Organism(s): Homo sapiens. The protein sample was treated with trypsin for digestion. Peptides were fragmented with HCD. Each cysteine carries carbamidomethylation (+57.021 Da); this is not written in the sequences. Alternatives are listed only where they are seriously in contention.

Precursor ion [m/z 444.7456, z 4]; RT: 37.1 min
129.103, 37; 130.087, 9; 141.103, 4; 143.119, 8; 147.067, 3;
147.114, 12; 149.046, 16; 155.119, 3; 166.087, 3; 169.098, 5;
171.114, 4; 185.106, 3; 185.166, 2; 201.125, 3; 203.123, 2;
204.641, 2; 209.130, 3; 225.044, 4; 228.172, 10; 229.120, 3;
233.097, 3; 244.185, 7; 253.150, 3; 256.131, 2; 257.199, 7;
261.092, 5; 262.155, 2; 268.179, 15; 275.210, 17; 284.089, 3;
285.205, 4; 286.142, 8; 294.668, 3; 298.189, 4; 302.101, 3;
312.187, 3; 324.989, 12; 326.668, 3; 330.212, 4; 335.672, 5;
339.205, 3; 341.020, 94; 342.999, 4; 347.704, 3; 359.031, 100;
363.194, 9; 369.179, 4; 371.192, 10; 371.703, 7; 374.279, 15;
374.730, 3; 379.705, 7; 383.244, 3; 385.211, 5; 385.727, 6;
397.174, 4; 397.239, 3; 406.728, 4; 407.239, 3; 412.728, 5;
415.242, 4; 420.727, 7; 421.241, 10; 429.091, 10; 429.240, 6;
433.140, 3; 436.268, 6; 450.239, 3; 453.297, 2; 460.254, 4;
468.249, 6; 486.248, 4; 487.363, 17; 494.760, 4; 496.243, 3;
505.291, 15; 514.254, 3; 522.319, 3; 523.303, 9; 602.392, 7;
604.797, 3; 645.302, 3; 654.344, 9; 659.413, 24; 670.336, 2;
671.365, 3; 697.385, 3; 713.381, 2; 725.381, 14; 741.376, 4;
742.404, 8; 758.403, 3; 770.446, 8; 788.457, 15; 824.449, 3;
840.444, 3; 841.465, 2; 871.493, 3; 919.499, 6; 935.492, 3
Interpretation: KRPASMAVM[+15.9949]EGDLVKK
Confidence in the match: 0.60
Close rivals: KRPASM[+15.9949]AVMEGDLVKK (prob. 0.40)
Protein: Rho GTPase-activating protein 17 (ARHGAP17, Q68EM7)
Organism: Homo sapiens
Identified fragments for the first candidate: 147.114 is y1, 275.210 is y2, 374.279 is y3, 487.363 is y4, 244.185 is y4^2, 602.392 is y5, 659.413 is y6, 330.212 is y6^2, 788.457 is y7, 935.492 is y8, 468.249 is y8^2, 285.205 is b2, 453.297 is b4, 671.365 is b6, 742.404 is b7, 371.703 is b7^2, 421.241 is b8^2, 494.760 is b9^2, 645.302 is b12^2, 129.103 is y1-18, 130.087 is y1-17, 257.199 is y2-18, 770.446 is y7-18, 385.727 is y7-18^2, 871.493 is y8-64, 268.179 is b2-17, 436.268 is b4-17, 522.319 is b5-18, 523.303 is b5-17, 262.155 is b5-17^2, 654.344 is b6-17, 725.381 is b7-17, 363.194 is b7-17^2, 824.449 is b8-17, 412.728 is b8-17^2, 486.248 is b9-17^2, 256.131 is internal PAS, 284.089 is internal EGD-18, 286.142 is internal GDL, 302.101 is internal EGD, 385.211 is internal GDLV